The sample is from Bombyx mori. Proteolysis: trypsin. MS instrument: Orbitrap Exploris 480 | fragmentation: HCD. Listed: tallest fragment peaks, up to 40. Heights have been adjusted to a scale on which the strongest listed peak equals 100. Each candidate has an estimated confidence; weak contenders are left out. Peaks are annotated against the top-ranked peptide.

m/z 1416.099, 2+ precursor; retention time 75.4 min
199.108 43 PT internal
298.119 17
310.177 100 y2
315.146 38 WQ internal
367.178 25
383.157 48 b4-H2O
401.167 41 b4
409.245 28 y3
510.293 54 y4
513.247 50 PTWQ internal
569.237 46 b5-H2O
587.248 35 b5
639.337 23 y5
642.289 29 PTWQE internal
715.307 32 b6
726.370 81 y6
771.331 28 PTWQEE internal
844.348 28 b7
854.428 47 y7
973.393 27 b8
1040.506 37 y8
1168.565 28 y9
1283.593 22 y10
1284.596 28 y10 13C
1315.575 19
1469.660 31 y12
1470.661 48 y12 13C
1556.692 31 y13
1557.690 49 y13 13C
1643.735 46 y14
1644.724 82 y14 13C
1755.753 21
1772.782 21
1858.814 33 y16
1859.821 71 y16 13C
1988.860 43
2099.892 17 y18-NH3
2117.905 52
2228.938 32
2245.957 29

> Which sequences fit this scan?
SDPTWQEESQSSGEDQWQSETVYK
Conf.: secure, 99%